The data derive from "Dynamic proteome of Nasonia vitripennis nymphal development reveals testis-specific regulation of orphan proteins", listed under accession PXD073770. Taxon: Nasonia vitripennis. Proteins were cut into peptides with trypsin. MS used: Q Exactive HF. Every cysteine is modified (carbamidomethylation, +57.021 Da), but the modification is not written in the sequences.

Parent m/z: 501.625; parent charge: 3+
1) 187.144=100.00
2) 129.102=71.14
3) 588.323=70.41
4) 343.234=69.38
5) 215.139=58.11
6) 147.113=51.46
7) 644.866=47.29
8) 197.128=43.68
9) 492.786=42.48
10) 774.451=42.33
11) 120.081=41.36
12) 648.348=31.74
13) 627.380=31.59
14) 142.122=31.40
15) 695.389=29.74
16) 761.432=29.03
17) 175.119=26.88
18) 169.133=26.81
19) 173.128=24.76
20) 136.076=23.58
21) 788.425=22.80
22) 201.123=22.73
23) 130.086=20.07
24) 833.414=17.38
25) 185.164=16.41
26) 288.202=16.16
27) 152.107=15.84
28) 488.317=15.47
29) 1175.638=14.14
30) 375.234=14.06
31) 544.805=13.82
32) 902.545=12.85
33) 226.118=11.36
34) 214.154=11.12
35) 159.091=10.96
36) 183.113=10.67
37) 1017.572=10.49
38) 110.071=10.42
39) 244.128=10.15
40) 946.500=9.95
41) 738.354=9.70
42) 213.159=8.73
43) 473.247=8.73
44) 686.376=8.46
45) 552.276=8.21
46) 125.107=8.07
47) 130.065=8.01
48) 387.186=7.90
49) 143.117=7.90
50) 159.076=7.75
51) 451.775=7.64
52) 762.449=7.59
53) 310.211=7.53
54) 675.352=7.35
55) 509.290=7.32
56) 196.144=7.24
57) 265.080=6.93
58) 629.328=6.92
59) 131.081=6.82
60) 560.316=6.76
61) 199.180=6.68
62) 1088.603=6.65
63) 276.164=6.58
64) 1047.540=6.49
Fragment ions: 147.113 -> y1 +K | 343.234 -> y3 +PV | 627.380 -> y6 +GNI | 774.451 -> y7 +F | 902.545 -> y8 +K | 451.775 -> y8 2+ | 1017.572 -> y9 +D | 509.290 -> y9 2+ | 1088.603 -> y10 +A | 544.805 -> y10 2+ | 1175.638 -> y11 +S | 588.323 -> y11 2+ | 644.866 -> y12 2+ +L | 695.389 -> y13 2+ +T | 215.139 -> b2 +LT | 1047.540 -> b10 | 129.102 -> y1-H2O | 130.086 -> y1-NH3 | 686.376 -> y13-H2O 2+ | 197.128 -> b2-H2O | 310.211 -> b3-H2O | 187.144 -> a2 | 131.081 -> int SA-CO | 159.076 -> int SA | 173.128 -> int LS-CO | 183.113 -> int LS-H2O | 201.123 -> int LS | 244.128 -> int DK | 387.186 -> int LSAD | 120.081 -> Imm-F
Potential peptides:
#1 LTLSADKFGNIPVK	99%
Calculated mass: 1501.8504 Da
Explained intensity: 63%
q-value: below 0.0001
Apparently also in the isolation window: QLLCLVTR, 2+, precursor 501.79. Ions: 175.119 -> y1 | 276.164 -> y2 | 375.234 -> y3 | 488.317 -> y4 | 648.348 -> y5 | 761.432 -> y6